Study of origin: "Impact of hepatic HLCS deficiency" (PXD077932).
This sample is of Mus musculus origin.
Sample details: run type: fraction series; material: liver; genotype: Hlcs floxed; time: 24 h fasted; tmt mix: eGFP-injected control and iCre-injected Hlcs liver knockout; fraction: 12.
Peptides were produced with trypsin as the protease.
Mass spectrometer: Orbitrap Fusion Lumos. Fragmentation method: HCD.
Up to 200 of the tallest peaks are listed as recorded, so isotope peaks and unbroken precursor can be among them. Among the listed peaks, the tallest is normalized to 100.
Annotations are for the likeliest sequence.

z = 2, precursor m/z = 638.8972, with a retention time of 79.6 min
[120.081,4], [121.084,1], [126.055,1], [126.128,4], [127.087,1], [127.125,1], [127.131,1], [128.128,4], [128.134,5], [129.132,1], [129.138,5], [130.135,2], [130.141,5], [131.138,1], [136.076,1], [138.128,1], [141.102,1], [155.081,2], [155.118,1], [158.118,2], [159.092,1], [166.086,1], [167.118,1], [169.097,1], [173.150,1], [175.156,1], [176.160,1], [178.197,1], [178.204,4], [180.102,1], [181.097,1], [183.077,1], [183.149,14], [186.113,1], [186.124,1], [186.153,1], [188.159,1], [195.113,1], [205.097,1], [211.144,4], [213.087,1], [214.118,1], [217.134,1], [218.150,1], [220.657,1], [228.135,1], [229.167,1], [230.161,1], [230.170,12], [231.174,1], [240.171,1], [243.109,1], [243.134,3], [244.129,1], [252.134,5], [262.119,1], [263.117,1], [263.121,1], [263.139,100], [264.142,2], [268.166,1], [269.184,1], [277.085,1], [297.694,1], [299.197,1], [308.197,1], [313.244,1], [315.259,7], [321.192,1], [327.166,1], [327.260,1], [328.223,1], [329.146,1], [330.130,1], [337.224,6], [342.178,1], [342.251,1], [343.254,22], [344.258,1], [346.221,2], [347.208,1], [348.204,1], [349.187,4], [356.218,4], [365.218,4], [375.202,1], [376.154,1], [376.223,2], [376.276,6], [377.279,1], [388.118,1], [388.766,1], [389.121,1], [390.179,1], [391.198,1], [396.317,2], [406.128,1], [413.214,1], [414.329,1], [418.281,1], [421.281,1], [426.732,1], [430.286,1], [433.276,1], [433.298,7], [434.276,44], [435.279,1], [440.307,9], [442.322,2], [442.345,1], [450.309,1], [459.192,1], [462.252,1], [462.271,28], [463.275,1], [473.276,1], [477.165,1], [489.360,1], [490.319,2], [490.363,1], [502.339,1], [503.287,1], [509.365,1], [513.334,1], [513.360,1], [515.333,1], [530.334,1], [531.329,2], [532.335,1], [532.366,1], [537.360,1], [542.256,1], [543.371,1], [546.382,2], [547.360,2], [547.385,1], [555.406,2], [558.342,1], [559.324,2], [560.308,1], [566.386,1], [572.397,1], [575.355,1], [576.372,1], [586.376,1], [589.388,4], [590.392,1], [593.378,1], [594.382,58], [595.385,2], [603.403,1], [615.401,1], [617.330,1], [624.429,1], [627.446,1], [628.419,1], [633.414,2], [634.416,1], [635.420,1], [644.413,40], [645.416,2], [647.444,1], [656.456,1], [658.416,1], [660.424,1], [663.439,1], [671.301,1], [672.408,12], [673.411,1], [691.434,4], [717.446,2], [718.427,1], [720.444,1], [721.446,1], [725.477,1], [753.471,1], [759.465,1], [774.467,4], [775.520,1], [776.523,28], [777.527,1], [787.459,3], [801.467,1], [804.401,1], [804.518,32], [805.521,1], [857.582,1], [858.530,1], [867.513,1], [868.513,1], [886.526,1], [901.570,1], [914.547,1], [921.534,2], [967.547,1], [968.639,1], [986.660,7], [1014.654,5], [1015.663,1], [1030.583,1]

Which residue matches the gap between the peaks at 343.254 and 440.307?
Between the peaks lies a gap of 97.053, matching proline (P), for which the residue mass is 97.053.

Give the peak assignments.
- 166.086: y1 +F
- 263.139: y2 +P
- 376.223: y3 +L
- 473.276: y4 +P
- 343.254: b1 +(tmt)-L
- 440.307: b2 +P
- 537.360: b3 +P
- 594.382: b4 +G
- 691.434: b5 +P
- 804.518: b6 +I
- 901.570: b7 +P
- 1014.654: b8 +L
- 576.372: b4-H2O
- 315.259: a1
- 509.365: a3
- 566.386: a4
- 663.439: a5
- 776.523: a6
- 986.660: a8
- 127.087: internal PG-CO
- 155.081: internal PG
- 167.118: internal PP-CO
- 183.149: internal PI-CO
- 195.113: internal PP
- 211.144: internal PI
- 252.134: internal PPG
- 268.166: internal GPI
- 308.197: internal PIP
- 349.187: internal PPGP
- 365.218: internal PGPI
- 421.281: internal PIPL
- 462.271: internal PPGPI
- 559.324: internal PPGPIP
- 575.355: internal PGPIPL
- 120.081: immonium F
- 230.170: whole tag
- 126.128: reporter ion
- 127.125: reporter ion
- 127.131: reporter ion
- 128.128: reporter ion
- 128.134: reporter ion
- 129.132: reporter ion
- 129.138: reporter ion
- 130.135: reporter ion
- 130.141: reporter ion
- 131.138: reporter ion
- 121.084: immonium F M+1
- 231.174: whole tag M+1
- 264.142: y2 M+1
- 344.258: b1 M+1
- 463.275: internal PPGPI M+1
- 595.385: b4 M+1
- 777.527: a6 M+1
- 805.521: b6 M+1
- 1015.663: b8 M+1

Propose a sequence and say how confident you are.
(tmt)-LPPGPIPLPF
Conf.: 99%